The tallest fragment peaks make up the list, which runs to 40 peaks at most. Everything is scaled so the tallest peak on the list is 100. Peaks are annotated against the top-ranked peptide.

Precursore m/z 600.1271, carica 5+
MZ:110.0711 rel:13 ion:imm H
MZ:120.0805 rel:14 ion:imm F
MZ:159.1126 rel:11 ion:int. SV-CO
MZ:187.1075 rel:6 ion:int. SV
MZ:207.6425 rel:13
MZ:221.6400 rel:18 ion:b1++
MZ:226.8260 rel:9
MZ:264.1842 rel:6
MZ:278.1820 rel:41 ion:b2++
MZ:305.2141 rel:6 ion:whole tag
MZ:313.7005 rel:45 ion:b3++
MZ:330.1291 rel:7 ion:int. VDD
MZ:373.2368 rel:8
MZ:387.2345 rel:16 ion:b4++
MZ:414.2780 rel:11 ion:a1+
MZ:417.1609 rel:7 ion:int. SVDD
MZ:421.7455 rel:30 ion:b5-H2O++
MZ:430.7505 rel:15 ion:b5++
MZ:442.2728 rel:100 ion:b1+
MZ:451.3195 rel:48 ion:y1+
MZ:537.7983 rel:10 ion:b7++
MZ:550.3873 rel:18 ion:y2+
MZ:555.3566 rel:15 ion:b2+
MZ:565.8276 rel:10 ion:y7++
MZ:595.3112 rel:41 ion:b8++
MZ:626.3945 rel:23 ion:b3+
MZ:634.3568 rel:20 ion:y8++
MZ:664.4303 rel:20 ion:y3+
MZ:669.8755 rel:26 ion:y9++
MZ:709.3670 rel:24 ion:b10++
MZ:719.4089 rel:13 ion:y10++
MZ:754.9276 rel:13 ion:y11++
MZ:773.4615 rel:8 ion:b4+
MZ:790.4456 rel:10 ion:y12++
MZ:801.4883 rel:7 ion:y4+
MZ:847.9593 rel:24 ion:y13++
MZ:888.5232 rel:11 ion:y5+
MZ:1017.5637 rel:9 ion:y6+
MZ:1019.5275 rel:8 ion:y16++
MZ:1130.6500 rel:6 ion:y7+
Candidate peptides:
1. (tmtpro)-HLAFSVDDIDAAVAHLESHNVK(tmtpro) (99%)
Chemical formula: C121[13C]14H212N32[15N]4O40; Monoisotopic mass: 2995.6013 Da; Mass error: -0.7 ppm; Bond coverage: 21 of 21; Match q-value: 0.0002; Measured neutral mass: 2995.599 Da

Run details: The digest was prepared with trypsin. Data acquired on Orbitrap Fusion Lumos.